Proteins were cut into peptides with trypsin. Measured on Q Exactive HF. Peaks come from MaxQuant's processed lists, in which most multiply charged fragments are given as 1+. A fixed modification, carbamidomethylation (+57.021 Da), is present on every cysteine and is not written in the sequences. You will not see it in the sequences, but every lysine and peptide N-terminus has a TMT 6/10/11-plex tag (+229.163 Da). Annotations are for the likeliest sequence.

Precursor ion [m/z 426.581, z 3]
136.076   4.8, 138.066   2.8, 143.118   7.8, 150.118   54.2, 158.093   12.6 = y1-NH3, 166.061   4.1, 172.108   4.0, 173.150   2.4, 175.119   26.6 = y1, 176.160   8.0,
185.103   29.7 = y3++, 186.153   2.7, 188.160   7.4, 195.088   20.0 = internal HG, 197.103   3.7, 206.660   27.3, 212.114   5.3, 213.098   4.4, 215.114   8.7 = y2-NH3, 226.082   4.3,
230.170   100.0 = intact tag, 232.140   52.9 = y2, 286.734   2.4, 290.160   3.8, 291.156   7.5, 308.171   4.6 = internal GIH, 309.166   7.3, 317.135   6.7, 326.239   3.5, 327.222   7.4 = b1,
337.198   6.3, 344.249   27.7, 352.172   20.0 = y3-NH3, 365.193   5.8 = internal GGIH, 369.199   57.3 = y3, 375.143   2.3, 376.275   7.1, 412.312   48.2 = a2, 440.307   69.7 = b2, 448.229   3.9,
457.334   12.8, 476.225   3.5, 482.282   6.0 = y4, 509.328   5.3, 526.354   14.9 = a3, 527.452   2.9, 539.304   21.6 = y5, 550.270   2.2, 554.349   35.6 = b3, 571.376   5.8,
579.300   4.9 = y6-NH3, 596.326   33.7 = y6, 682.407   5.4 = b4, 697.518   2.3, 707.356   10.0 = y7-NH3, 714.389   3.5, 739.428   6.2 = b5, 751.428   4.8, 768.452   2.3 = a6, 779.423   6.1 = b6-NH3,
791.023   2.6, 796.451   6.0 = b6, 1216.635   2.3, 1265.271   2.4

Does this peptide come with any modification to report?
No, nothing to report.

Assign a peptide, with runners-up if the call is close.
{"PINQGGIHGR": 0.99}